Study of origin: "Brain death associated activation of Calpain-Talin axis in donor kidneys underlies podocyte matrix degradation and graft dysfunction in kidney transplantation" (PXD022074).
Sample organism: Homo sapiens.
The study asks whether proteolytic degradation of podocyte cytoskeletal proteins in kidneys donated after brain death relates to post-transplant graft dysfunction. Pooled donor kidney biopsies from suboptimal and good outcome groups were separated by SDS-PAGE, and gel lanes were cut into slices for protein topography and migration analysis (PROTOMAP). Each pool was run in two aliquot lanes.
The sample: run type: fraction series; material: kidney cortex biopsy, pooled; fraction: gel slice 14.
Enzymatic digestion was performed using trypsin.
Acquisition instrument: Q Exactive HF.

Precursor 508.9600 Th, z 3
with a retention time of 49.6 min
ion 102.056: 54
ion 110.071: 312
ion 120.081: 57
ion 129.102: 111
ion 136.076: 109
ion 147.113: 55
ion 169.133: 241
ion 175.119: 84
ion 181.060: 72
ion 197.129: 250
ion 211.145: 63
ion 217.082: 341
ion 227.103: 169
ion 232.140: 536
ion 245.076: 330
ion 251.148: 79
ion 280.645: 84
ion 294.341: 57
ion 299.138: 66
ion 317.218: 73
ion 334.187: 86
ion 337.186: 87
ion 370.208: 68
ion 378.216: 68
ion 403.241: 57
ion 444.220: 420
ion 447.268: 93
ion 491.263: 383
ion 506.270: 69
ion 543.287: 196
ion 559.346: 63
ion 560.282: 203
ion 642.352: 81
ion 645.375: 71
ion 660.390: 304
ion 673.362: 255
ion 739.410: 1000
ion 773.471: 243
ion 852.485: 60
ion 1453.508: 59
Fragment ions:
ion	m/z
y7	739.41
y2	232.14
y4	444.22
imm(H)	110.07
b6	673.36
PV internal	197.13
PV-28 internal	169.13
PEPVH internal	560.28
y5	543.29
PE internal	227.10
PVHL internal	447.27
b6^2+	337.19
PVH internal	334.19
y1	175.12
y6	642.35
HL internal	251.15
a6	645.38
y7^2+	370.21
b2	211.15
y8	852.49
imm(E)	102.06
Candidate: IPEPVHLPVVPDGR (confidence 90%)
Monoisotopic mass: 1523.8460 Da
Matched intensity: 63%
Bonds covered: 8 of 13
Protein match: ABI gene family member 3 (ABI3, Q9P2A4)
Taxon: Homo sapiens
Order taken from the database: I1-P2, E3-H6, P11-D12